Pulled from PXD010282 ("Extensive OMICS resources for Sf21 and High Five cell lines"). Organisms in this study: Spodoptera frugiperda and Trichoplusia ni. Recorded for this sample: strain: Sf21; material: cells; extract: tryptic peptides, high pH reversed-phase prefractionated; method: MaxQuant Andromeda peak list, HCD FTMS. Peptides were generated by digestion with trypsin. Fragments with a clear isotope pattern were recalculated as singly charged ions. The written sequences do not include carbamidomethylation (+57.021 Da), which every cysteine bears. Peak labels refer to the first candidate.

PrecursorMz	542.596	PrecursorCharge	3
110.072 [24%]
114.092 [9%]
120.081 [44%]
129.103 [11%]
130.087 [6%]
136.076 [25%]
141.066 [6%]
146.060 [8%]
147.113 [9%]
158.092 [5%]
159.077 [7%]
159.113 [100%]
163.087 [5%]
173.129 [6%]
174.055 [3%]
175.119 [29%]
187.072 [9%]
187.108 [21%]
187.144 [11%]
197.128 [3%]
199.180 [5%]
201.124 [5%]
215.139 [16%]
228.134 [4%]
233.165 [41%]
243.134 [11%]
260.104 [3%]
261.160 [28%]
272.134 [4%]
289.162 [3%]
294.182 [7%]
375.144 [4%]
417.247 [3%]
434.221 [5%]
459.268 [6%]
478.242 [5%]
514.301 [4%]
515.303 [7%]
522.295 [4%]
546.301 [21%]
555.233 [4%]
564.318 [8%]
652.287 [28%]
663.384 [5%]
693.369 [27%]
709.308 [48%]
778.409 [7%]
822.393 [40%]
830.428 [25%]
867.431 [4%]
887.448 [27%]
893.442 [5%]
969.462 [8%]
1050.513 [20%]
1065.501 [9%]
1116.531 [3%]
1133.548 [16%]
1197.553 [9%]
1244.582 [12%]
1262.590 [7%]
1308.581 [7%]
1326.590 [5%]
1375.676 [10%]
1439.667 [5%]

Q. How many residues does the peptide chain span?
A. Peptide length = 14 residues.

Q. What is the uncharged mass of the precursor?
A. 1624.766 Da, where the mass equals 3 times (m/z − 1.00728).

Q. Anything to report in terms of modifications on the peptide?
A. Yes. Mods: oxidation on M5.

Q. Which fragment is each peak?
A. 175.119 y1 +R | 289.162 y2 +N | 459.268 y4 +GI | 546.301 y5 +S | 693.369 y6 +F | 830.428 y7 +H | 887.448 y8 +G | 1050.513 y9 +Y | 1197.553 y10 +M(ox) | 1326.590 y11 +E | 1439.667 y12 +L | 187.108 b2 +SV | 158.092 y1-NH3 | 272.134 y2-NH3 | 1133.548 y10-CH4SO | 1262.590 y11-CH4SO | 1308.581 y11-H2O | 1375.676 y12-CH4SO | 159.113 a2 | 215.139 int LE-CO | 228.134 int IN | 243.134 int LE | 110.072 immonium H | 120.081 immonium F | 136.076 immonium Y

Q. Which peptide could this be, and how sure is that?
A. SVLEM(ox)YGHFSGINR
Confidence: almost certain

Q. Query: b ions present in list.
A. b2.

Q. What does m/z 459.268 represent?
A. The peak at m/z 459.268 is y4: the last 4 residues (GINR), charge 1+.